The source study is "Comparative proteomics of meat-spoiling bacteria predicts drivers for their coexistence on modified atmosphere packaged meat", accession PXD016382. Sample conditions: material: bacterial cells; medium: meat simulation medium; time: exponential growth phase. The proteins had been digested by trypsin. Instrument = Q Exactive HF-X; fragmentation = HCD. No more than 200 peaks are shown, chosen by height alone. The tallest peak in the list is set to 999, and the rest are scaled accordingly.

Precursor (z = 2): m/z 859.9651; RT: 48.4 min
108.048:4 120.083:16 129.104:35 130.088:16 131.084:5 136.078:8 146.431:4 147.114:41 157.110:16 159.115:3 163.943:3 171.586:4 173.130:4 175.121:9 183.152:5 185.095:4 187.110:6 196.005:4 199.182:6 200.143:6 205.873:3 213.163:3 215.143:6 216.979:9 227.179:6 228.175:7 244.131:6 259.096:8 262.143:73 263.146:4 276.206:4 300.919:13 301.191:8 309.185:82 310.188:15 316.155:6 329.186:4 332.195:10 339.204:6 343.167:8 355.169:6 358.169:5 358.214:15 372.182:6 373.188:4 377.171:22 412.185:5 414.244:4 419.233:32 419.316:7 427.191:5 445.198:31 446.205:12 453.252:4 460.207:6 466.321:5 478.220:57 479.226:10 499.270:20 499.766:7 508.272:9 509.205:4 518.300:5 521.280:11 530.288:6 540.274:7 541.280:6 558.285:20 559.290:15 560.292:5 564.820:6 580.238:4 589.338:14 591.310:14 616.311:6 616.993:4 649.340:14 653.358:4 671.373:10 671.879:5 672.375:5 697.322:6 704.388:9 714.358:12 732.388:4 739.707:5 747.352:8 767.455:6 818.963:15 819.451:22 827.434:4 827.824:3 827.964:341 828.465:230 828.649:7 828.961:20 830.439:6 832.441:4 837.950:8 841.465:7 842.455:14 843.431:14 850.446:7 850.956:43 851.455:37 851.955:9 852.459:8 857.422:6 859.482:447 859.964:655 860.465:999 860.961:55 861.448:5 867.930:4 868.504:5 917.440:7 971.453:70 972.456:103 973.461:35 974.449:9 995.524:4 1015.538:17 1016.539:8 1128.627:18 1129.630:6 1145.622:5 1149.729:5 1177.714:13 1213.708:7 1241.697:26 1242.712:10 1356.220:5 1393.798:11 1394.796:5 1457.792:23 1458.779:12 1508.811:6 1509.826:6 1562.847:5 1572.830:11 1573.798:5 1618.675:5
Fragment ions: y1 at 147.114; y2 at 262.143; y3 at 377.171; y4 at 478.220; y5 at 591.310; y6 at 704.388; y14 at 1562.847; b4 at 466.321; b7 at 767.455; b8 at 868.504; b9 at 1015.538; b9^2 at 508.272; b10 at 1128.627; b10^2 at 564.820; b11 at 1241.697; b13 at 1457.792; b14 at 1572.830; y1-18 at 129.104; y1-17 at 130.088; y2-18 at 244.131; y4-18 at 460.207; b9-18^2 at 499.270; b11-64 at 1177.714; b14-64 at 1508.811; a11 at 1213.708; precursor-64^2 at 827.964; precursor-18^2 at 850.956; precursor^2 at 859.964; internal ITDD at 445.198; y2 M+1 at 263.146; internal ITDD M+1 at 446.205; y4 M+1 at 479.226; precursor-64^2 M+1 at 828.465; precursor-64^2 M+2 at 828.961; precursor-18^2 M+1 at 851.455; precursor-18^2 M+2 at 851.955; precursor-18^2 M+3 at 852.459; precursor^2 M+1 at 860.465; precursor^2 M+2 at 860.961; b9 M+1 at 1016.539; b10 M+1 at 1129.630; b14-64 M+1 at 1509.826
Peptide matches:
  RPVITEATM(+15.99)LITDDK [very high]
Modified residues: oxidation on M9
Chemical formula: C73H127N19O26S
Calculated mass: 1717.8920 Da
Precursor mass error: +13.7 ppm
Bond coverage: 10 of 14
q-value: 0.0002
From protein: Large ribosomal subunit protein uL23 (rplW, A0AAW9JV42)
Organism: Carnobacterium maltaromaticum